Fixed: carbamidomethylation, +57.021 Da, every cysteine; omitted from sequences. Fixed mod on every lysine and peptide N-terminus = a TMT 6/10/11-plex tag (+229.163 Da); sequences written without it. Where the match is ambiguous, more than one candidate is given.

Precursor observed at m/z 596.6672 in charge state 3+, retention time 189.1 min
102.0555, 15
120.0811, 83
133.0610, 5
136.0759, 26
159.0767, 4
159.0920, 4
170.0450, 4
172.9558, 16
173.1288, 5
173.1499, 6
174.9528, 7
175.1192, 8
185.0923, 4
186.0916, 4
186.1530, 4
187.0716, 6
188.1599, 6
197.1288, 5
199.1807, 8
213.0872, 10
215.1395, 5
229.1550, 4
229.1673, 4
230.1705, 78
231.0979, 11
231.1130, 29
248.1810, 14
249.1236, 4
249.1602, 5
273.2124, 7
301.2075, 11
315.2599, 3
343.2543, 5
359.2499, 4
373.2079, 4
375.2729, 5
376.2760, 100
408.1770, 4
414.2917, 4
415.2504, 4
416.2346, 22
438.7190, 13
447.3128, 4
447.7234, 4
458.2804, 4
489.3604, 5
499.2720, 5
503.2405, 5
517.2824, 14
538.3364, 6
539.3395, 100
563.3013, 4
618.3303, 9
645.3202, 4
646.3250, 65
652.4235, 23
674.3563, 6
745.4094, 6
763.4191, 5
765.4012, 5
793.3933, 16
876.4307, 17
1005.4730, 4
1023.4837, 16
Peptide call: ADTEFTEILYK - very strong
Mods: only the fixed ones | Calculated mass: 1786.9759 Da | Error: +2.2 ppm | Matched intensity: 75% | Cleavages seen: 9 of 10 | Measured neutral mass: 1786.980 Da | Order taken from the database: T6-E7
Labelled peaks:
102.0555 immonium E
120.0811 immonium F
136.0759 immonium Y
213.0872 internal TE-H2O
230.1705 cleaved tag
231.0979 internal TE
231.1130 internal FT-H2O
249.1236 internal FT
273.2124 a1
301.2075 b1
359.2499 y1-NH3
376.2760 y1
416.2346 b2
499.2720 b3-H2O
517.2824 b3
539.3395 y2
618.3303 a4
646.3250 b4
652.4235 y3
765.4012 a5
793.3933 b5
876.4307 b6-H2O
1005.4730 b7-H2O
1023.4837 b7

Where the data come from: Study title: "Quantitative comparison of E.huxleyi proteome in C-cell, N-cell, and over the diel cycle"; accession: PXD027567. In terms of species, the sample is from Emiliania huxleyi. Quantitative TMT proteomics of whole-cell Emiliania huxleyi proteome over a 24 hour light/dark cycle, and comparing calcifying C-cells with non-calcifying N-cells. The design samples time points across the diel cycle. The peptides result from digestion with trypsin. Fragment spectra were generated by HCD and measured on Q Exactive HF.